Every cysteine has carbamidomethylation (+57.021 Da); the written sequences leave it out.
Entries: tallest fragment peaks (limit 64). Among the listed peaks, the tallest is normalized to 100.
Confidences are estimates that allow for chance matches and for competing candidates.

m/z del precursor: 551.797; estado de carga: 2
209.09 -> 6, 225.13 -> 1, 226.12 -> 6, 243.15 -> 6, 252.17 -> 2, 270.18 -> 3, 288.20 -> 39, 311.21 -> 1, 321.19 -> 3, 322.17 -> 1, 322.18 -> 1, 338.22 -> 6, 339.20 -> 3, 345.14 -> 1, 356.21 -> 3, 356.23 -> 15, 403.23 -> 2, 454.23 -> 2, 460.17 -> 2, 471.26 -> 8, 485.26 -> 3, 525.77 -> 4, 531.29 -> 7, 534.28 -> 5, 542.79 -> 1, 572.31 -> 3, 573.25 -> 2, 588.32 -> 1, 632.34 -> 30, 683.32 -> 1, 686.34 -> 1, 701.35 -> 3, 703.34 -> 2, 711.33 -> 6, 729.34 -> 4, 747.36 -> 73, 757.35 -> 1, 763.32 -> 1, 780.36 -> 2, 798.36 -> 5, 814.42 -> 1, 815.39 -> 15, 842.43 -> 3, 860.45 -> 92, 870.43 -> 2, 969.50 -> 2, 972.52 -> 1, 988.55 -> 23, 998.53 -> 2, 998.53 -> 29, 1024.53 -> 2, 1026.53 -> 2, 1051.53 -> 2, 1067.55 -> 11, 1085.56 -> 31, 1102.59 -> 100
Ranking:
1) NKLDTQDIR, probability 0.99
Modifications: none
Formula: C45H79N15O17
Calculated mass: 1101.5778 Da
Explained intensity: 75%
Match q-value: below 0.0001
Neutral mass: 1101.579 Da
Order taken from the database: I8-R9
Peak identities: p 1102.59, y_7 860.45, y_6 747.36, y_2 288.20, y_5 632.34, y_8 988.55, b_7 815.39, b_3 356.23, b_4 471.26, y_4 531.29, b_2-NH3 226.12, b_3-H2O 338.22, b_2 243.15, b_7-NH3 798.36, b_3-NH3 339.20, b_5 572.31, y_3 403.23, int. DTQD 460.17, b_4-NH3 454.23, p-H2O(2+) 542.79, b_2-H2O 225.13, int. DTQ 345.14

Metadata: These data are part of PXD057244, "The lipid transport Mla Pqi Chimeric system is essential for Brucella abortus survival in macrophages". Species of origin: Brucella abortus. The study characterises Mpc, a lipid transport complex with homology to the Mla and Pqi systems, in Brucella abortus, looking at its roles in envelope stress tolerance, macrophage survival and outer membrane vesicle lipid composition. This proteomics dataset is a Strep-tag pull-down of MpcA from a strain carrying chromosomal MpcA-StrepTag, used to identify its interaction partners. Digest: trypsin. Note that the instrument was timsTOF Pro.